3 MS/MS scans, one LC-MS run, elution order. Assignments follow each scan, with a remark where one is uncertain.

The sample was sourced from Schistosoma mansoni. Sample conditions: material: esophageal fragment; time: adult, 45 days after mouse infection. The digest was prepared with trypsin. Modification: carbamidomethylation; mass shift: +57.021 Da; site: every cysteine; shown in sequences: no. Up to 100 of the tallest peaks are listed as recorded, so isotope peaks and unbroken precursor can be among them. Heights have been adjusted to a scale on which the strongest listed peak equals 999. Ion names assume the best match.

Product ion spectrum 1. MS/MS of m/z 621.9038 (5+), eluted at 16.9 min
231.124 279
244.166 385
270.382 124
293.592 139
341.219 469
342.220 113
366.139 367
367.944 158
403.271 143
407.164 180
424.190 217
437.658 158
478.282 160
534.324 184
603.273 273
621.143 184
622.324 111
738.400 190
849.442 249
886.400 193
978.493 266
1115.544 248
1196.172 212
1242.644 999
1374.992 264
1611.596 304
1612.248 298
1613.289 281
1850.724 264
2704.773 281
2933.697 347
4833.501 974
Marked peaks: no ion series assigned
Rank 1: unidentified

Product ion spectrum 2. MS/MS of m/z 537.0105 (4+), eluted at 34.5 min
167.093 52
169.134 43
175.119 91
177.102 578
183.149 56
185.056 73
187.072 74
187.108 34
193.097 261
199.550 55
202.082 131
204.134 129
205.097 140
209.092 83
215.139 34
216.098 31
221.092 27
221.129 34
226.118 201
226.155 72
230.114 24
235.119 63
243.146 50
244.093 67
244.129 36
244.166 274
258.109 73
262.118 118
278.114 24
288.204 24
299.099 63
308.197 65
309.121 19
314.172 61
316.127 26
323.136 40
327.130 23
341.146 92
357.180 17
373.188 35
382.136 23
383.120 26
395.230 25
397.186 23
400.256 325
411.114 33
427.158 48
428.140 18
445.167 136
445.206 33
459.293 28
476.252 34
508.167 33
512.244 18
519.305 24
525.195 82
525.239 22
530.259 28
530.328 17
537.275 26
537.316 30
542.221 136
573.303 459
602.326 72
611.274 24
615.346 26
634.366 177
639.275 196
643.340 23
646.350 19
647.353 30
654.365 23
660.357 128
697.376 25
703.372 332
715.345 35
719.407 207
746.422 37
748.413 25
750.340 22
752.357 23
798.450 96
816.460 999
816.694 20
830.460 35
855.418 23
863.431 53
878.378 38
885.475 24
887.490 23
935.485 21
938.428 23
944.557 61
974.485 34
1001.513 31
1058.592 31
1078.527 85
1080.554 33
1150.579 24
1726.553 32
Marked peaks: 204.134 y2, 400.256 y4, 634.366 y6, 748.413 y7, 863.431 y8, 1078.527 y11, 205.097 b2, 262.118 b3, 187.108 y2-17, 177.102 a2, 216.098 internal-GSA, 244.093 internal-GAD, 278.114 internal-GYG, 327.130 internal-DNP
Rank 1: GFGYGADKTGIGSADNPHPVGK
Est. probability: 0.90
Also possible: none close
Monoisotopic mass: 2144.0287 Da
Bonds covered: 8 of 21
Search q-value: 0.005
Probably co-isolated: SNNEPPLSTFNKPPYSKPK [z=4] - 202.082 b2, 244.166 y2, 316.127 b3, 445.167 b4, 459.293 y4, 542.221 b5, 639.275 b6, 719.407 y6, 752.357 b7, 816.460 y7, 944.557 y8, 1058.592 y9

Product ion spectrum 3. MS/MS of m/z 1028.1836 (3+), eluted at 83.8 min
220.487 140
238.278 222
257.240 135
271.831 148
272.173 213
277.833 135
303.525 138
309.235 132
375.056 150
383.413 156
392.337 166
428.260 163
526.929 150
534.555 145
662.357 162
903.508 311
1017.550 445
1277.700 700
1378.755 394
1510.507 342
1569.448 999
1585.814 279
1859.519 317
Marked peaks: no ion series assigned
Rank 1: no peptide assigned
A peptide near this m/z would explain some peaks: ANTMTAPFKQMENIQTFLNAAVAYGVPR [z=3] - 272.173 y2, 428.260 y4, 903.508 y9, 1017.550 y10, 1277.700 y12, 1378.755 y13